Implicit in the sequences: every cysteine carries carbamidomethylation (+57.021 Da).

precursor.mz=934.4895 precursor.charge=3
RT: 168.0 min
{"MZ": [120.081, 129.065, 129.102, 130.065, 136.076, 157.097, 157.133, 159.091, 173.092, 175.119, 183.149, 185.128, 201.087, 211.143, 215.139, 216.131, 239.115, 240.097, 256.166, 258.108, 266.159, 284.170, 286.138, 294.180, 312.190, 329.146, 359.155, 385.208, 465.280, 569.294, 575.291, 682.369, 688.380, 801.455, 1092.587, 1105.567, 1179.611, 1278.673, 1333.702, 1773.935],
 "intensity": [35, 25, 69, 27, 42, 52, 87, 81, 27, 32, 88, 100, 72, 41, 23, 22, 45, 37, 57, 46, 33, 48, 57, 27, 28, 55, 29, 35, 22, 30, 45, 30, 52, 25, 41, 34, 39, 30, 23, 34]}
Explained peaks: 185.13 is b2, 157.13 is a2, 129.10 is y1-H2O, 256.17 is b3, 286.14 is GVE internal, 329.15 is AEQ internal, 688.38 is y5, 284.17 is y2, 575.29 is y4, 136.08 is imm Y, 1092.59 is y8, 385.21 is b4, 1773.94 is y14, 266.16 is y2-H2O, 569.29 is PITEQ internal, 359.16 is TEQ internal, 312.19 is PIT internal, 294.18 is PIT-H2O internal, 801.46 is y6, 1333.70 is y10
ID: ALAEQVGVEMPITEQIYQILYQHK
Assignment confidence: 90%
Other candidates: nothing close
PTMs: none
Chemical formula: C127H201N31O38S
Theoretical neutral mass: 2800.4470 Da
Precursor error: -0.1 ppm
Bond coverage: 10 of 23
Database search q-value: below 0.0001
Protein match: Glycerol-3-phosphate dehydrogenase [NAD(P)+] (gpsA, B4F140)
Location: 292-315
Precursor neutral mass: 2800.447 Da

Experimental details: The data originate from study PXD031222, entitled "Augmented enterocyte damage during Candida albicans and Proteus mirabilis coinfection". Organisms in this study: Candida albicans and Proteus mirabilis HI4320. Experimental condition: strain: HI4320; medium: KBM cell culture medium; treatment: none (unconditioned medium); time: 5 h. Cleaved with trypsin. Mass spectrometer: Q Exactive HF.